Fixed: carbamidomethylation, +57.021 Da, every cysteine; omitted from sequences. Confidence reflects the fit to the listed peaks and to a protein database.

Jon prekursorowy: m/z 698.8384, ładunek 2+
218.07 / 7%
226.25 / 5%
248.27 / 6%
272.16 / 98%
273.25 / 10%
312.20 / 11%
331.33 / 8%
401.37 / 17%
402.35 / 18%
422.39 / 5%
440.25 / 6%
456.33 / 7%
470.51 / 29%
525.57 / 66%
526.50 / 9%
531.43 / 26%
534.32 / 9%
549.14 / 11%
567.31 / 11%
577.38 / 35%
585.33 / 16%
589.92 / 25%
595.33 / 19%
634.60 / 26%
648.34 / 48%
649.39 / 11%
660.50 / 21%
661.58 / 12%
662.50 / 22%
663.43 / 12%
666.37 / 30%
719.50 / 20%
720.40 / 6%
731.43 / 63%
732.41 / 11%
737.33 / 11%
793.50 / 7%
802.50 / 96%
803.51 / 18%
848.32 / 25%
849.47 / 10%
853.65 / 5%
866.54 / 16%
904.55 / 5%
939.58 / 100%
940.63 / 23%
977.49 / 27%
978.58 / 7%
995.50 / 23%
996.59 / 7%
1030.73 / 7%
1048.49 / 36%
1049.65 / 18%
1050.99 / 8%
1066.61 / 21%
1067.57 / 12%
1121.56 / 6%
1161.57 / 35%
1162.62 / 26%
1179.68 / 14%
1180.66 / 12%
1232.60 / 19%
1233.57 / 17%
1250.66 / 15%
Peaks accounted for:
ion	m/z
y3	331.33
y4	402.35
y5	531.43
y6	660.50
y7	731.43
y8	802.50
y9	939.58
y9++	470.51
y12++	634.60
b5	595.33
b6	666.37
b7	737.33
b8	866.54
b9	995.50
b10	1066.61
b12	1250.66
b3-H2O	312.20
b4-H2O	440.25
b5-H2O	577.38
b6-H2O	648.34
b9-H2O	977.49
b10-H2O	1048.49
b11-H2O	1161.57
b12-H2O	1232.60
a5	567.31
b11 or y11-NH3	1179.68
b6-H2O isotope	649.39
y6 isotope	661.58
y7 isotope	732.41
y8 isotope	803.51
y9 isotope	940.63
b9 isotope	996.59
Proposed peptide: EAEQHAAQ(+0.98)EALAK - firm, 99%
Modified residues: deamidation on Q8
Monoisotopic mass: 1395.6630 Da
Mass error: -0.6 ppm
Bonds covered: 9 of 12
From protein: Ribonuclease 3 (rnc, P51833)
Position in protein: 229-241
Organism: Bacillus subtilis

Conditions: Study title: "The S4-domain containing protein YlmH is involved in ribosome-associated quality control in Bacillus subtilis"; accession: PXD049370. Organism(s): Bacillus subtilis subsp. subtilis str. 168. Conditions of this sample: strain: 168; material: cells; medium: LB; extract: anti-FLAG affinity pull-down, in-gel tryptic digest. Digested with trypsin. Acquired on Q Exactive Plus. Fragments were measured at unit resolution, so match them within 0.5 m/z.